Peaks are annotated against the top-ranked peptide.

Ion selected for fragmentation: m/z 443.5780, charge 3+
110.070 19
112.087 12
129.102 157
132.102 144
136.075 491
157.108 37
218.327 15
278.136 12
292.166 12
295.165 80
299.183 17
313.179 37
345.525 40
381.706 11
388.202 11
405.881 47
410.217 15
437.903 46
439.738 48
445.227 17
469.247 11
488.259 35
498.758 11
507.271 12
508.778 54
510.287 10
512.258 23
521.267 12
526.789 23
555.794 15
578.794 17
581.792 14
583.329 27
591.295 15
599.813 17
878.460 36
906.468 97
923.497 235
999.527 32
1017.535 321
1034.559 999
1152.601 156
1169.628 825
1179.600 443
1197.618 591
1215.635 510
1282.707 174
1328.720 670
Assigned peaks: imm(H) at 110.07, imm(R-NH3) at 112.09, y(1) at 132.10, imm(Y) at 136.08, int KY at 292.17, y(2) at 295.17, b(5) 2+ at 313.18, b(6) 2+ at 381.71, b(7) 2+ at 410.22, prec-NH3 3+ at 437.90, b(8)-NH3 2+ at 445.23, b(4) at 469.25, b(9)-H2O 2+ at 508.78, y(4) at 510.29, b(8) at 906.47, b(9)-NH3 at 1017.54, b(9) at 1034.56, a(10) at 1169.63, b(10)-H2O at 1179.60, b(10) at 1197.62, prec at 1328.72
Peptide candidates:
  RPSQRHGSKYL | 99%
PTMs: none | Share of listed intensity explained: 74% | Bond coverage: 7 of 10 | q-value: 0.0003 | Species: Homo sapiens | Precursor neutral mass: 1327.712 Da

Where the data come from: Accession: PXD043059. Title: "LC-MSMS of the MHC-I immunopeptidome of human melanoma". The sample is from Homo sapiens. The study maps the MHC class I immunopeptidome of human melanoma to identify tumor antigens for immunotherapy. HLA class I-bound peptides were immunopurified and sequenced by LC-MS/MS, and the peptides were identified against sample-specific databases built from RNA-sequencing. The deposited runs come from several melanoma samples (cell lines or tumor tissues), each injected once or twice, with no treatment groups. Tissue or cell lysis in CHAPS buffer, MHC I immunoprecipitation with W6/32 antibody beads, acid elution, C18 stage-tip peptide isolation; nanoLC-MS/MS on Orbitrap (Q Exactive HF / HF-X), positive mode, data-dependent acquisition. Conditions of this sample: extract: MHC class I immunoprecipitated peptides. The spectra come from peptides that were not subjected to protease digestion.